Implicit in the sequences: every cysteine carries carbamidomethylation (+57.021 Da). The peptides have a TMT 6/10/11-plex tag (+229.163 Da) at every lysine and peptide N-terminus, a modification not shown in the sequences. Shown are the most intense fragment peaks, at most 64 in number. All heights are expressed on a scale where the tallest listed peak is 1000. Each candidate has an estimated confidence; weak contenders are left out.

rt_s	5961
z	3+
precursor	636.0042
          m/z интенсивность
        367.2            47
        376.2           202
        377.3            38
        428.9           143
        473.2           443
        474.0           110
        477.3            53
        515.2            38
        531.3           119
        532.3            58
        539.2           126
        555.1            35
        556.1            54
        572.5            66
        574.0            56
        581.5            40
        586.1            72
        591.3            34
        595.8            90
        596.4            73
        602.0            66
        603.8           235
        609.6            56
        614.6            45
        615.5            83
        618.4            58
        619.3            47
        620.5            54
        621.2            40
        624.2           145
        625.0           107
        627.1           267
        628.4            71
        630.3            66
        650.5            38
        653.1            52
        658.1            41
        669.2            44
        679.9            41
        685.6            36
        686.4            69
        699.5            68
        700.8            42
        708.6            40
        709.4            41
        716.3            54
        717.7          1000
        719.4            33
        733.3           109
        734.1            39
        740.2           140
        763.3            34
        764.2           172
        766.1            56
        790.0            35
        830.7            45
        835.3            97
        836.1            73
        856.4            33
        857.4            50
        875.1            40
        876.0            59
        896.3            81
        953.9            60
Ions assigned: y1 376.2, y1 M+1 377.3, y2 473.2, y2 M+1 474.0, b8^2 531.3, b9^2 595.8, b11^2 717.7
ID: SILNSMDAENEPK (confident, 99%)
Error: -0.6 ppm | Explained intensity: 34% | Taxon: Mus musculus | Neutral mass: 1904.991 Da

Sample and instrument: The study covers Homo sapiens and Mus musculus. Sample conditions: material: hippocampus; tmt channels: Ubqln2 knockout and wild type littermates mixed; method: TMT10-plex SPS-MS3, Orbitrap Fusion; fraction: 5. Peptides were generated by digestion with trypsin. Fragmentation mode: CID. Fragment tolerance: 0.5 m/z.